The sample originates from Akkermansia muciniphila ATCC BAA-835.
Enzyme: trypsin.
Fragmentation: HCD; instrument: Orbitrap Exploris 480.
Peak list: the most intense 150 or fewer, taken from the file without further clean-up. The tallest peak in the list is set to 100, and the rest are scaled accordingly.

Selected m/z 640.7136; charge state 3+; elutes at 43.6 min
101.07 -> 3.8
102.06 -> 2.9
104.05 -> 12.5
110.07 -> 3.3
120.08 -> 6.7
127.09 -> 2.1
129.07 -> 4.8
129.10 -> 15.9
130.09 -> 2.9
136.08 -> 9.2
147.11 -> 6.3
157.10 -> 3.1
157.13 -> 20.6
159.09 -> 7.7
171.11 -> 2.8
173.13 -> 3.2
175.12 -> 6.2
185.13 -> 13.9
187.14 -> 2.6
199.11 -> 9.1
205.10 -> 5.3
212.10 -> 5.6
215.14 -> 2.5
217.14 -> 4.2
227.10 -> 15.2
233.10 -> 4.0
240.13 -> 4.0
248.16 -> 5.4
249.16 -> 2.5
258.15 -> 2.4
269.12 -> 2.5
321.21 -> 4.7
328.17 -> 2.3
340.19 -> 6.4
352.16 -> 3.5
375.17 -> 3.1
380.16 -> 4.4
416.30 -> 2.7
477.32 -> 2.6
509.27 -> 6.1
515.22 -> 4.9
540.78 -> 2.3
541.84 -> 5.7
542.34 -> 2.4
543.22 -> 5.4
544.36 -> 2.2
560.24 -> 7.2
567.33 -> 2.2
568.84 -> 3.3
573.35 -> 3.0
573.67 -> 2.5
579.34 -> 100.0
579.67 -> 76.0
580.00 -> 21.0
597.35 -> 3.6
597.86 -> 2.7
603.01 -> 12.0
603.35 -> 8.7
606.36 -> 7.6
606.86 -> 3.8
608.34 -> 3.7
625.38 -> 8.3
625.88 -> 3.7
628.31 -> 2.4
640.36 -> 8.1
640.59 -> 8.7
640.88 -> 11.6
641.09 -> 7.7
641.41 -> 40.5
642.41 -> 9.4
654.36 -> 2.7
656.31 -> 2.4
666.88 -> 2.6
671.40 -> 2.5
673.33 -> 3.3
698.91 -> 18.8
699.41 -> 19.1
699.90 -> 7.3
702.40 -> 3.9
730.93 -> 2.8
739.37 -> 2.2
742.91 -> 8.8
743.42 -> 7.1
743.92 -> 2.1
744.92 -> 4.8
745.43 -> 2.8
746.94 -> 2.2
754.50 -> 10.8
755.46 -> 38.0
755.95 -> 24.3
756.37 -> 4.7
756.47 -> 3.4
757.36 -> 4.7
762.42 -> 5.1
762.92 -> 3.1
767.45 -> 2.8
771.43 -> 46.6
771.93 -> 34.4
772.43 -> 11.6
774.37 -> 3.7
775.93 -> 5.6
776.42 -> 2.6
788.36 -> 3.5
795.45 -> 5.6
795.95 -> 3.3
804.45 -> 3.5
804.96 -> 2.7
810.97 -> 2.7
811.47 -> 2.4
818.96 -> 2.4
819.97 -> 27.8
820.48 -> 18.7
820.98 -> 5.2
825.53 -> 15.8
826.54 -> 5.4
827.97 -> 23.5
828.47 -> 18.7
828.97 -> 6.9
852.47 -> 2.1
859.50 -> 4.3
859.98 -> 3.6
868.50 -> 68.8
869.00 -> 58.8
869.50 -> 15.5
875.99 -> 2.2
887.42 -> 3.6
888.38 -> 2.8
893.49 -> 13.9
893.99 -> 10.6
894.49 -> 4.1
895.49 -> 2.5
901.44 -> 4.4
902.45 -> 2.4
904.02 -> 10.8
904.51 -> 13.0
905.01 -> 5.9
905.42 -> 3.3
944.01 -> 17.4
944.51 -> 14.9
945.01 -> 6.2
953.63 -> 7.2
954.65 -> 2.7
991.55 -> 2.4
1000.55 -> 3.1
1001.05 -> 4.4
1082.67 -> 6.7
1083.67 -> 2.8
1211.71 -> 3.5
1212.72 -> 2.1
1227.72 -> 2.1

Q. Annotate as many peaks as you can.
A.
m/z 579.34: y15^3
m/z 579.67: y15^3 iso1
m/z 868.50: y15^2
m/z 869.00: y15^2 iso1
m/z 755.46: y13^2
m/z 819.97: y14^2
m/z 755.95: y13^2 iso1
m/z 580.00: y15^3 iso2
m/z 157.13: a2
m/z 699.41: y12^2 iso1
m/z 698.91: y12^2
m/z 820.48: y14^2 iso1
m/z 129.10: y1-H2O
m/z 869.50: y15^2 iso2
m/z 185.13: b2
m/z 104.05: Imm-M
m/z 603.01: y16^3
m/z 904.02: y16^2
m/z 603.35: y16^3 iso1
m/z 625.38: y11^2
m/z 699.90: y12^2 iso2
m/z 120.08: Imm-F
m/z 340.19: internal PEL
m/z 147.11: y1
m/z 509.27: y5
m/z 248.16: y2
m/z 820.98: y14^2 iso2
m/z 859.50: y15-H2O^2
m/z 608.34: y6
m/z 625.88: y11^2 iso1
m/z 859.98: y15-NH3^2
m/z 568.84: y10^2
m/z 130.09: y1-NH3
m/z 102.06: Imm-E
m/z 810.97: y14-H2O^2
m/z 811.47: y14-H2O^2 iso1
m/z 739.37: y7
m/z 746.94: y13-NH3^2
m/z 852.47: y8

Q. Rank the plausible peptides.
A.
1. IAPELFLKRLMVGGFTK (prob. 0.99)